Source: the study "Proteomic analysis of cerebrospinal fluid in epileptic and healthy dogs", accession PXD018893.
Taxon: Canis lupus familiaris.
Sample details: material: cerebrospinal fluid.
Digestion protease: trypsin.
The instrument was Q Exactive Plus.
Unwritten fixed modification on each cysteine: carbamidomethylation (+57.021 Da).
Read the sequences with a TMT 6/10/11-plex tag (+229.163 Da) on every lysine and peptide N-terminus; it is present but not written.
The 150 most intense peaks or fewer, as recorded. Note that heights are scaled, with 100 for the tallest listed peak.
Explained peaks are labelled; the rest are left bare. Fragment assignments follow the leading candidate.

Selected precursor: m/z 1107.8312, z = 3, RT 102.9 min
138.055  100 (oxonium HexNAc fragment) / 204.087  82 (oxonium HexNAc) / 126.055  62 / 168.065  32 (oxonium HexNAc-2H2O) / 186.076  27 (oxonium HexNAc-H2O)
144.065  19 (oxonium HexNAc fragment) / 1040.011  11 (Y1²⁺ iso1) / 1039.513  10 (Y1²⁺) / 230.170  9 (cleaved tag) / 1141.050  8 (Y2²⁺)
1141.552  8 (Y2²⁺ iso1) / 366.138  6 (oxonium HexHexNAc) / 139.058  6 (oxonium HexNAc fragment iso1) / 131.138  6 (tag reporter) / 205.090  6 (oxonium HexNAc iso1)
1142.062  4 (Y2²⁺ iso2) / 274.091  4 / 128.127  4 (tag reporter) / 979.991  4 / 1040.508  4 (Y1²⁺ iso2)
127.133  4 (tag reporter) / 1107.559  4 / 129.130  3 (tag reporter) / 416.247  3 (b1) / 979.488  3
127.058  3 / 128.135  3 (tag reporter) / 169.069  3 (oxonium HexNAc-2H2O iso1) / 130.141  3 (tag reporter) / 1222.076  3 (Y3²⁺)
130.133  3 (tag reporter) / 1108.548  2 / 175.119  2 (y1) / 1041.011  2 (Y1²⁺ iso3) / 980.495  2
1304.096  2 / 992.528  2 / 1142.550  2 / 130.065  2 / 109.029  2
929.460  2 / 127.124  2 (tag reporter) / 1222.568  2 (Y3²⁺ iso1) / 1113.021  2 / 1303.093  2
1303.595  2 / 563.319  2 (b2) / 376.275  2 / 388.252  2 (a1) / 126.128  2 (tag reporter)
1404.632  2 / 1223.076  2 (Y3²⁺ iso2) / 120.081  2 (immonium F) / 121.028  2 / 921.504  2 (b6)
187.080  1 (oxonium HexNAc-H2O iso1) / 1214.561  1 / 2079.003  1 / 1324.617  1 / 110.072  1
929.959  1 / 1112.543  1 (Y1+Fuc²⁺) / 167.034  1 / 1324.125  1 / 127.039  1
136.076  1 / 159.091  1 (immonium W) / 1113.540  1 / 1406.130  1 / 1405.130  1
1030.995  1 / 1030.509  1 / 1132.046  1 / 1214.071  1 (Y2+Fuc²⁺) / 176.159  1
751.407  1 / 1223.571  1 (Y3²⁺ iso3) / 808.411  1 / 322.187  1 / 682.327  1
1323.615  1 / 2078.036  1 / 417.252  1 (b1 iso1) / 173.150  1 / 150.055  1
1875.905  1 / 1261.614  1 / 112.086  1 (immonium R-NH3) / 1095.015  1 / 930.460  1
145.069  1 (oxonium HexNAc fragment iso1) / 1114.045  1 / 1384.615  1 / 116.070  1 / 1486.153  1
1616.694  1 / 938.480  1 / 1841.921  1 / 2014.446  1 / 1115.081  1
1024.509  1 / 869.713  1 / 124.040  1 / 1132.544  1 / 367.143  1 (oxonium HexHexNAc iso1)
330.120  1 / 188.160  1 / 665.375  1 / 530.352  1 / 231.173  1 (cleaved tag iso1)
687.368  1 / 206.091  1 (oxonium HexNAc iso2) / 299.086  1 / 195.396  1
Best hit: WFTSGLASN[+1444.5339]SSWFR via the M+2 peak
Estimated probability: 90%
Mods: an N-glycan of composition HexNAc4Hex3Fuc1 on N9
Chemical formula: C141[13C]4H216N25[15N]O62
Matched intensity: 72%
Measured neutral mass: 3320.472 Da (M+2 peak)
Order taken from the database: T3-L6, A7-F13